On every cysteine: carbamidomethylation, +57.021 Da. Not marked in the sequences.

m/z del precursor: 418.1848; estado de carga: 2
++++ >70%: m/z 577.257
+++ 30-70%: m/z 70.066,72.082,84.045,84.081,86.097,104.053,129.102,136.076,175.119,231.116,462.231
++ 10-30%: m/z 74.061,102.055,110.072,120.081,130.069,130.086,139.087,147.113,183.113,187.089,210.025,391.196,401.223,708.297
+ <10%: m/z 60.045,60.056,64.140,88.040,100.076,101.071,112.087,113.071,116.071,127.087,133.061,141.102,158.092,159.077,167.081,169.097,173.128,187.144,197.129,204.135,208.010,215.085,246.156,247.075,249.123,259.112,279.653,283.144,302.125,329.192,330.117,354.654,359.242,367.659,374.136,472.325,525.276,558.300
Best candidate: (+26)-TMDASER
Reliability: high, 85%
Competing matches: other, very low, 15%
Calculated monoisotopic mass: 834.3542 Da
Backbone bonds with an ion: 5 of 6
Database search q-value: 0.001
Neutral mass: 834.355 Da
Order not fixed by the main ion series: S5-E6
Peaks accounted for:
* 60.045 = S immonium
* 74.061 = T immonium
* 84.045 = E-H2O immonium
* 88.040 = D immonium
* 100.076 = a1
* 102.055 = E immonium
* 104.053 = M immonium
* 112.087 = R-NH3 immonium
* 158.092 = y1-NH3
* 175.119 = y1
* 231.116 = a2
* 259.112 = b2
* 354.654 = y6(2+)
* 374.136 = b3
* 391.196 = y3
* 462.231 = y4
* 577.257 = y5
* 708.297 = y6

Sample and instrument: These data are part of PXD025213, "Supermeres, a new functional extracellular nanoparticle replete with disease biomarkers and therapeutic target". The sample is from Homo sapiens. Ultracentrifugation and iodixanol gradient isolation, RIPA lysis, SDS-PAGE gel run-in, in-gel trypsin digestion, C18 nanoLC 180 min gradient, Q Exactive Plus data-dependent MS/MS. Proteolysis: trypsin. Instrument = Q Exactive Plus; fragmentation = HCD.